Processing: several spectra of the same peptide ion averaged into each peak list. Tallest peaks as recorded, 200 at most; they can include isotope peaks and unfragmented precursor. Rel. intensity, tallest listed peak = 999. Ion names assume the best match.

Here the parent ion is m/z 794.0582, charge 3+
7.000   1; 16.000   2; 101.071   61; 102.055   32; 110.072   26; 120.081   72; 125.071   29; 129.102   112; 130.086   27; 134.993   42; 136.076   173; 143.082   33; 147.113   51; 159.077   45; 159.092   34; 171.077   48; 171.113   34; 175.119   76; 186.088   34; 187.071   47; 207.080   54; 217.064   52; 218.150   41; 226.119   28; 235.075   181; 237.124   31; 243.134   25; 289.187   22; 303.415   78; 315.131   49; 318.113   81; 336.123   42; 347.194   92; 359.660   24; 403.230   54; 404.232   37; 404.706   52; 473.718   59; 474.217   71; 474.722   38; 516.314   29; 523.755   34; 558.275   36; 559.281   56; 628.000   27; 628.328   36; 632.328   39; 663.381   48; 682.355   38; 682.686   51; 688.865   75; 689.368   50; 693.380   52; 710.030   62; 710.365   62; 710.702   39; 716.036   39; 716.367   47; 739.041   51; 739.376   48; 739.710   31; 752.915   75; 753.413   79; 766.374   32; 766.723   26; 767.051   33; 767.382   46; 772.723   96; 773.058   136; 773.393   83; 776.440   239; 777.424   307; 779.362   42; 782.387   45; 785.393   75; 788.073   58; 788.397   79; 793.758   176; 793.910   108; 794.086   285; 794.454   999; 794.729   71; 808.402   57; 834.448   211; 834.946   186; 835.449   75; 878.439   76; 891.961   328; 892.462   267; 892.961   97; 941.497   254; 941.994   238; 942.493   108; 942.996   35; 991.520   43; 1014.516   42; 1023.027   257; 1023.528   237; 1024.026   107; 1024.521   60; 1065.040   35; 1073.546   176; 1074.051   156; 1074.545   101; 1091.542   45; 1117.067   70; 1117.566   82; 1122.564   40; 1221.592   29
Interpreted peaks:
  120.081 F immonium
  136.076 Y immonium
  171.077 b2-64
  175.119 y1
  207.080 a2
  217.064 b2-18
  235.075 b2
  318.113 b3-18
  336.123 b3
  347.194 y5^2
  404.706 y6^2
  632.328 y10^2
  682.355 y16^3
  682.686 y16^3+i
  688.865 y11^2
  689.368 y11^2+i
  693.380 y5
  716.036 y17^3
  716.367 y17^3+i
  752.915 y12^2
  753.413 y12^2+i
  772.723 precursor-64^3
  773.058 precursor-64^3+i
  773.393 precursor-64^3+2i
  808.402 y6
  834.448 y13^2
  834.946 y13^2+i
  835.449 y13^2+2i
  891.961 y14^2
  892.462 y14^2+i
  892.961 y14^2+2i
  941.497 y15^2
  941.994 y15^2+i
  942.493 y15^2+2i
  942.996 y15^2+3i
  1014.516 y16-17^2
  1023.027 y16^2
  1023.528 y16^2+i
  1024.026 y16^2+2i
  1024.521 y16^2+3i
  1065.040 y17-17^2
  1073.546 y17^2
  1074.051 y17^2+i
  1074.545 y17^2+2i
  1117.067 y18^2
  1117.566 y18^2+i
Peptide: M[+15.9949]STYVDYKINLLDDNRFTR
Chance of being right: 99%
Mods: oxidation on M1
Molecular formula: C104H162N28O34S
Cleavages seen: 12 of 18

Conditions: Taxonomy: Escherichia coli. Fragmentation by HCD.